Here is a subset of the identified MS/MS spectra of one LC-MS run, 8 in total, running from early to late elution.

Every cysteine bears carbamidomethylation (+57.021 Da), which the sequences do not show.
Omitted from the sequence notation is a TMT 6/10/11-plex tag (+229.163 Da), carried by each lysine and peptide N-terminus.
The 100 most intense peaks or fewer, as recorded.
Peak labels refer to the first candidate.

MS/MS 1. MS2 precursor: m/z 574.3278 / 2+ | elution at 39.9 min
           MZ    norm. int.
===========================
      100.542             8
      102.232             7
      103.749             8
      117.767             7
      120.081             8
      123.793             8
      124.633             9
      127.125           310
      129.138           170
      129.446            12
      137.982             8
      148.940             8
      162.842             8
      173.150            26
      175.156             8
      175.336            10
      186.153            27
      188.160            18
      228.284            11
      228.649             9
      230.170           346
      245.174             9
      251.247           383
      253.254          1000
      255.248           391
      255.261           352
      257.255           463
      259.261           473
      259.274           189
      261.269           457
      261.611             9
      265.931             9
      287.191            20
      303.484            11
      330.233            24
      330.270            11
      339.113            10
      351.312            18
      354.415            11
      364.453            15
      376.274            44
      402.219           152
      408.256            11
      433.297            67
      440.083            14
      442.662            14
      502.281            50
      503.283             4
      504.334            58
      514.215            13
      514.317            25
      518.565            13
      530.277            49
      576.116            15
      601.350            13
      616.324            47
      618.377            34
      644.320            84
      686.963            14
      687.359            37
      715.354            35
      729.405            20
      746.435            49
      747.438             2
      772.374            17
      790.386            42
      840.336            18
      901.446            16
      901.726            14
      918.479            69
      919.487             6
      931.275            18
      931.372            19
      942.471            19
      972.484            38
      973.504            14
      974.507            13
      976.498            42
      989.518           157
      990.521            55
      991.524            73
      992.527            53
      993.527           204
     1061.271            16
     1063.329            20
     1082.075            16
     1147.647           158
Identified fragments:
  376.274 y1
  433.297 y2
  504.334 y3
  618.377 y4
  746.435 y5
  287.191 b1
  402.219 b2
  530.277 b3
  644.320 b4
  715.354 b5
  772.374 b6
  601.350 y4-NH3
  729.405 y5-NH3
  502.281 a3
  616.324 a4
  687.359 a5
  1147.647 prec
  230.170 whole tag
  127.125 tag reporter
  129.138 tag reporter
  503.283 a3 isotope
  747.438 y5 isotope
Proposed peptides:
1. GDQNAGK - very likely, 90%
Modifications: only the fixed ones

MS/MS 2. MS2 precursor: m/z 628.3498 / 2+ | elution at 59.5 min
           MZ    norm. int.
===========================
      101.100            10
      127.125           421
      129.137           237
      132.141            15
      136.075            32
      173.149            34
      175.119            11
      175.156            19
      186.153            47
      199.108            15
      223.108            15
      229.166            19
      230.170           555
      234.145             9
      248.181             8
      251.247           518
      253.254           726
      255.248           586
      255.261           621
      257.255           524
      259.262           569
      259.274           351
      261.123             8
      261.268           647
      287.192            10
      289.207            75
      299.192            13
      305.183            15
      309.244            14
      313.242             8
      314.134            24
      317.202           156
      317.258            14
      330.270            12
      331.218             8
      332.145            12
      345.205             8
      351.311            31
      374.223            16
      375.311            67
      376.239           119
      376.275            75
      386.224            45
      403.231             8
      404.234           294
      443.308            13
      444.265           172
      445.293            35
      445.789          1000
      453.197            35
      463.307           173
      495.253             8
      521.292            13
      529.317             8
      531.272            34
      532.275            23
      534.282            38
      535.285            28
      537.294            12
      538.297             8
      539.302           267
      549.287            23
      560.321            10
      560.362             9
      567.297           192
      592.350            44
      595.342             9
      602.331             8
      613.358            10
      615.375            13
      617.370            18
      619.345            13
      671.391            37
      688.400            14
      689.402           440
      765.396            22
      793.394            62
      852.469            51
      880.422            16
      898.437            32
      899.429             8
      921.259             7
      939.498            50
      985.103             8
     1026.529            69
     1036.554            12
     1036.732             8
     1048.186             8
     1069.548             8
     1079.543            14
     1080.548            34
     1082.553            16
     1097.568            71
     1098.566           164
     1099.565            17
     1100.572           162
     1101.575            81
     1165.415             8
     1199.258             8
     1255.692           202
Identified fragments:
  376.275 y1
  463.307 y2
  592.350 y3
  689.402 y4
  345.205 y4++
  852.469 y5
  939.498 y6
  317.202 b1
  404.234 b2
  567.297 b3
  793.394 b5
  880.422 b6
  445.293 y2-H2O
  671.391 y4-H2O
  386.224 b2-H2O
  549.287 b3-H2O
  289.207 a1
  376.239 a2
  539.302 a3
  765.396 a5
  619.345 prec-H2O++
  1255.692 prec
  314.134 int(PES)
  136.075 imm(Y)
  230.170 whole tag
  127.125 tag reporter
  129.137 tag reporter
Proposed peptides:
1. SSYPESK - near certain, 99%
Modifications: only the fixed ones

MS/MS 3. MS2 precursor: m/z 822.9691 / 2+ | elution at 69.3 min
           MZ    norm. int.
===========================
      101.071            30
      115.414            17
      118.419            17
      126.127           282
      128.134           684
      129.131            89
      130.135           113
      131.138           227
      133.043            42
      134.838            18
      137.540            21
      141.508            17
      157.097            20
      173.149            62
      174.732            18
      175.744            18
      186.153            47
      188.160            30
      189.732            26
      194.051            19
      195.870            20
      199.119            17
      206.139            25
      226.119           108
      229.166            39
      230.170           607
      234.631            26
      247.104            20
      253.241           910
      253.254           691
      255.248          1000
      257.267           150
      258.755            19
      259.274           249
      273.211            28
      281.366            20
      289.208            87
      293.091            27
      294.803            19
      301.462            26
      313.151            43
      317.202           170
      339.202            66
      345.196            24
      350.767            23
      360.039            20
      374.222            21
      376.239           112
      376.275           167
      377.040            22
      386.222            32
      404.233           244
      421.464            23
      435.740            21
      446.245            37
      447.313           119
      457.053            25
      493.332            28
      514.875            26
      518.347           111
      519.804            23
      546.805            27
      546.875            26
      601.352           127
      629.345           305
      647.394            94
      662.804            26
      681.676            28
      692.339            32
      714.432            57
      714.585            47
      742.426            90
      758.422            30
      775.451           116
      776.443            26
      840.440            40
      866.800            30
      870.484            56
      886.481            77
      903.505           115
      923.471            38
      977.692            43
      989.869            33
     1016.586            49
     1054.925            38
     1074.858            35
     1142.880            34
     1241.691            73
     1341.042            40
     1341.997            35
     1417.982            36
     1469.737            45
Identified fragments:
  376.275 y1
  447.313 y2
  518.347 y3
  647.394 y4
  775.451 y5
  903.505 y6
  1016.586 y7
  1241.691 y9
  317.202 b1
  404.233 b2
  629.345 b4
  742.426 b5
  870.484 b6
  758.422 y5-NH3
  886.481 y6-NH3
  386.222 b2-H2O
  289.208 a1
  376.239 a2
  601.352 a4
  714.432 a5
  313.151 int(SPQ)
  339.202 int(PQI)
  101.071 imm(Q)
  230.170 whole tag
  126.127 tag reporter
  128.134 tag reporter
  129.131 tag reporter
  130.135 tag reporter
  131.138 tag reporter
Proposed peptides:
1. SSPQIQQEAAK - near certain, 99%
Modifications: only the fixed ones

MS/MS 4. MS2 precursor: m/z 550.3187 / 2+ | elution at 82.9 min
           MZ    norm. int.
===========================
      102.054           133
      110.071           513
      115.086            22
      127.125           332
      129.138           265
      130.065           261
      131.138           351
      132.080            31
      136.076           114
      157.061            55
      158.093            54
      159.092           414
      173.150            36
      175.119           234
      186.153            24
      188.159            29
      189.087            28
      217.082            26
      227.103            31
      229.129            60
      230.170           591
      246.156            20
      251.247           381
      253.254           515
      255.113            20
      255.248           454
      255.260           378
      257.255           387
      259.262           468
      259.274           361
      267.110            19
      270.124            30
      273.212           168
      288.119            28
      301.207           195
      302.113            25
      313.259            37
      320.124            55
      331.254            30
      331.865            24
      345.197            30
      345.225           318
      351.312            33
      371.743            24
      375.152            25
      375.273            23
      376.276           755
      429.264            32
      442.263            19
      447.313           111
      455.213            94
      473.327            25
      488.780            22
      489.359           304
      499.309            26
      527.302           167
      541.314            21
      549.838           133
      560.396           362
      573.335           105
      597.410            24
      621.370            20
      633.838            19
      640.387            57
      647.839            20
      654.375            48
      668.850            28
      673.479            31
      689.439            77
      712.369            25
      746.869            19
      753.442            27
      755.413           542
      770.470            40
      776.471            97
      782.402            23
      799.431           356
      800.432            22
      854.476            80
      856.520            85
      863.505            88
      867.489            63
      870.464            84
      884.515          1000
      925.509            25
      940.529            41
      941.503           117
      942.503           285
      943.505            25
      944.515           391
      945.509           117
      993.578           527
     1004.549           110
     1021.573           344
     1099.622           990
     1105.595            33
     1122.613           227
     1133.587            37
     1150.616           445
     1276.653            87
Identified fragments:
  175.119 y1
  246.156 y2
  345.225 y3
  573.335 y5
  799.431 y7
  301.207 b1
  527.302 b3
  640.387 b4
  755.413 b5
  854.476 b6
  158.093 y1-NH3
  229.129 y2-NH3
  782.402 y7-NH3
  273.212 a1
  499.309 a3
  541.314 prec-H2O++
  102.054 imm(E)
  230.170 whole tag
  127.125 tag reporter
  129.138 tag reporter
  131.138 tag reporter
  800.432 y7 isotope
Proposed peptides:
1. APELDVAR - near certain, 99%
Modifications: only the fixed ones
Another precursor seems to contribute: VRGEVNHEWSSEAIK/4 at m/z 550.55, with y1 376.276, y2 489.359, y3 560.396, y4 689.439, b5 770.470, y5 776.471, y6 863.505, b6 884.515, b7 1021.573, b8 1150.616

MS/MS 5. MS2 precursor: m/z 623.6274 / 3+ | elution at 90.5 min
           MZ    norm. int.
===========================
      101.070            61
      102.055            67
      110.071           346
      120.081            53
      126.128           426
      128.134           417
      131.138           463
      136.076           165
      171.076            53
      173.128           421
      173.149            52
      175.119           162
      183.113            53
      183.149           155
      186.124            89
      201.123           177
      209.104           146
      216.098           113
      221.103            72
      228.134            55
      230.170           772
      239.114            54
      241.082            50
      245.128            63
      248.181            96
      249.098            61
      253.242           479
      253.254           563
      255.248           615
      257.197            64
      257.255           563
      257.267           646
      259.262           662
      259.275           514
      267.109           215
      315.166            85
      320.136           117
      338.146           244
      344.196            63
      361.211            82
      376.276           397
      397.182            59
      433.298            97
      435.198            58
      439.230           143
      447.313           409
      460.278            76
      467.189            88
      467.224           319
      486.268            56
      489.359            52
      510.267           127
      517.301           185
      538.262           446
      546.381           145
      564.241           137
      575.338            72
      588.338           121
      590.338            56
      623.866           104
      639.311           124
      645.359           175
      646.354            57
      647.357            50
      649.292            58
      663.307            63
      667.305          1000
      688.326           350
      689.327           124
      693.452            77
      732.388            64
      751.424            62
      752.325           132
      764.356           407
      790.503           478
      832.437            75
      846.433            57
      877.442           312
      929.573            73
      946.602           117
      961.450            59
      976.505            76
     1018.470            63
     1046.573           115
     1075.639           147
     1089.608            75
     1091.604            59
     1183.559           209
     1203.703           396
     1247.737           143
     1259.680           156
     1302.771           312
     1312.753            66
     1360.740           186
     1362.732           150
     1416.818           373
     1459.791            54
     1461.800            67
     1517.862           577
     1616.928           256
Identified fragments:
  175.119 y1
  752.325 y6
  361.211 b1
  460.278 b2
  517.301 b3
  588.338 b4
  645.359 b5
  732.388 b6
  846.433 b8
  961.450 b9
  1018.470 b10
  486.268 y4-CH4SO
  688.326 y6-CH4SO
  230.170 whole tag
  126.128 tag reporter
  128.134 tag reporter
  131.138 tag reporter
  689.327 y6-CH4SO isotope
Proposed peptides:
1. MVGAGSGGDGVSDDIM(+15.99)R - very likely, 90%
Modifications: oxidation on M16

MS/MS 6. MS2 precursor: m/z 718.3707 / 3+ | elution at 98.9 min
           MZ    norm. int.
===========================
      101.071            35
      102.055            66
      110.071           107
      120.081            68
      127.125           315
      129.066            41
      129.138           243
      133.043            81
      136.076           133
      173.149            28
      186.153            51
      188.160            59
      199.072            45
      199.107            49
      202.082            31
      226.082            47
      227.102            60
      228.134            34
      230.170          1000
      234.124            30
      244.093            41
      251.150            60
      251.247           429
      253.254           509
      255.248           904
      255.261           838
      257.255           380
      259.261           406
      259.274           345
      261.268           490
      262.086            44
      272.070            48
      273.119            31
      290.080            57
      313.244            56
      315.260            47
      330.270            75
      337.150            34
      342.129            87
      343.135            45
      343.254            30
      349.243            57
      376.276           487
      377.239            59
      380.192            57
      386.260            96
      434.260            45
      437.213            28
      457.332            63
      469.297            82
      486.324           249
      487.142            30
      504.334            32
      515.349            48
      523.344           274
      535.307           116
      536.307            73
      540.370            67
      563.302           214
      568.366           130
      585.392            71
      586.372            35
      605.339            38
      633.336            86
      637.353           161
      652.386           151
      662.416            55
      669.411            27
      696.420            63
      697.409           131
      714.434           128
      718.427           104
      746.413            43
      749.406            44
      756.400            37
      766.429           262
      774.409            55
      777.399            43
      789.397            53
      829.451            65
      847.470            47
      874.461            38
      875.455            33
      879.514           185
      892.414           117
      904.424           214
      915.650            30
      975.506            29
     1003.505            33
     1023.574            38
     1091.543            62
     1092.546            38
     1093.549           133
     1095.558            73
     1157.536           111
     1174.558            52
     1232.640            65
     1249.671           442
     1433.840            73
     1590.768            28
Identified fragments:
  376.276 y1
  1023.574 y6
  1249.671 y8
  377.239 b1
  434.260 b2
  563.302 b3
  789.397 b5
  904.424 b6
  515.349 y2-NH3
  662.416 y3-NH3
  1232.640 y8-NH3
  349.243 a1
  535.307 a3
  101.071 imm(Q)
  102.055 imm(E)
  120.081 imm(F)
  230.170 whole tag
  127.125 tag reporter
  129.138 tag reporter
  536.307 a3 isotope
Proposed peptides:
1. FGEPEDPESEQFRK - near certain, 99%
Modifications: only the fixed ones

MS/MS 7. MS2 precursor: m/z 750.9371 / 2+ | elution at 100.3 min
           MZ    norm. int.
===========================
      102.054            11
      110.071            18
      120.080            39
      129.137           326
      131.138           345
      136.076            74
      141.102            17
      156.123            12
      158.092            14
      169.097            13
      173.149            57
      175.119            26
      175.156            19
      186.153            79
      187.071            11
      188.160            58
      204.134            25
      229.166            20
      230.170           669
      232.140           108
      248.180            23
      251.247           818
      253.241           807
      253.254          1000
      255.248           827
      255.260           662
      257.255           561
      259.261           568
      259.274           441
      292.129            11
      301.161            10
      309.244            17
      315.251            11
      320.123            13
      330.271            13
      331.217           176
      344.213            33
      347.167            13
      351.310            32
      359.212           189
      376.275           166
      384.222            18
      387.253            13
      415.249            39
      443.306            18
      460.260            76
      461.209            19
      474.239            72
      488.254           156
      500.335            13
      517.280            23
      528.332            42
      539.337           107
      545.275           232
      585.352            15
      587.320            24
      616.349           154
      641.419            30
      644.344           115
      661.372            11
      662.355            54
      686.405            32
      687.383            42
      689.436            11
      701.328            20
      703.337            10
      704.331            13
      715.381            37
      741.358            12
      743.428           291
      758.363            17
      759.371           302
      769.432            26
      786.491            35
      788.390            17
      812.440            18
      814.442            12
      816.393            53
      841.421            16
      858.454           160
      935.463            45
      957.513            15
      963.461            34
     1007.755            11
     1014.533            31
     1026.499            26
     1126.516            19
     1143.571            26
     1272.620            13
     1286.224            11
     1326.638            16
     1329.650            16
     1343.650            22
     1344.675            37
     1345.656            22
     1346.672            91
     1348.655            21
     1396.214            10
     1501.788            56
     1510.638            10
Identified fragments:
  376.275 y1
  689.436 y4
  786.491 y5
  359.212 b1
  474.239 b2
  587.320 b3
  715.381 b4
  812.440 b5
  331.217 a1
  687.383 a4
  102.054 imm(E)
  230.170 whole tag
  129.137 tag reporter
  131.138 tag reporter
Proposed peptides:
1. EDLQPALEK - very likely, 90%
Modifications: only the fixed ones

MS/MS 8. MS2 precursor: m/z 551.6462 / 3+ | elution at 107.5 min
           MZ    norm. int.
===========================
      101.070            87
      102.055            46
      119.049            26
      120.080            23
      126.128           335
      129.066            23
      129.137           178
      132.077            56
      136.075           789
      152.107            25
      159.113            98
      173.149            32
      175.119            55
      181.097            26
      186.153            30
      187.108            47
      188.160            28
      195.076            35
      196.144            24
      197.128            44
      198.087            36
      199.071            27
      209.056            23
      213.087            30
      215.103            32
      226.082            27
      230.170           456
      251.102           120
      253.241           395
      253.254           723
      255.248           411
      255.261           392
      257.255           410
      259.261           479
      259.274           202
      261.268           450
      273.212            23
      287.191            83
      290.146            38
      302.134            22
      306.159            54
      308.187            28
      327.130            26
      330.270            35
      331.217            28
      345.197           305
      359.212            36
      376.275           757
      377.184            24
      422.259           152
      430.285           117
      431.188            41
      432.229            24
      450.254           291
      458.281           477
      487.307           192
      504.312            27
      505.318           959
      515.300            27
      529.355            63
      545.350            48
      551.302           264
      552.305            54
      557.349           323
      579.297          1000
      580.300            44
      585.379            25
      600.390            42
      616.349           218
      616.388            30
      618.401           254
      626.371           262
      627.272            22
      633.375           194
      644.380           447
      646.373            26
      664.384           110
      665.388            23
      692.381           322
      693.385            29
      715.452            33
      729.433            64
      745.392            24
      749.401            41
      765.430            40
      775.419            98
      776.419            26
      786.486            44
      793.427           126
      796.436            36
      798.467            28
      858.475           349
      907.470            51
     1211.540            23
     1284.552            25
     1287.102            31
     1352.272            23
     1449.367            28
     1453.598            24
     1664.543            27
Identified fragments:
  376.275 y1
  505.318 y2
  618.401 y3
  287.191 b1
  450.254 b2
  579.297 b3
  692.381 b4
  793.427 b5
  907.470 b6
  487.307 y2-H2O
  600.390 y3-H2O
  729.433 y4-NH3
  775.419 b5-H2O
  422.259 a2
  664.384 a4
  765.430 a5
  101.070 imm(Q)
  102.055 imm(E)
  136.075 imm(Y)
  230.170 whole tag
  126.128 tag reporter
  129.137 tag reporter
  580.300 b3 isotope
  665.388 a4 isotope
  693.385 b4 isotope
  776.419 b5-H2O isotope
Proposed peptides:
1. GYELTNQLEK - near certain, 99%
Modifications: only the fixed ones
Another precursor seems to contribute: DIVSVDYQEK/3 at m/z 551.97, with b2 458.281, b3 557.349, y3 633.375, b4 644.380, y4 796.436, b6 858.475

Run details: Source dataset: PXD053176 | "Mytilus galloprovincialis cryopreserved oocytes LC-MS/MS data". The sample is from Mytilus galloprovincialis. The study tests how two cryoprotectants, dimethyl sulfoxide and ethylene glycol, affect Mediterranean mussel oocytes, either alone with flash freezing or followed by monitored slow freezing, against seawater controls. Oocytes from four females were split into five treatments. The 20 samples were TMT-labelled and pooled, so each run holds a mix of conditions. Sample conditions: material: oocytes; multiplexed conditions: seawater control, DMSO 1.5 M, ethylene glycol 1.5 M, each cryoprotectant with flash freezing or monitored slow freezing; fraction: 3. Cleaved with trypsin. The spectra were recorded on LTQ Orbitrap Elite.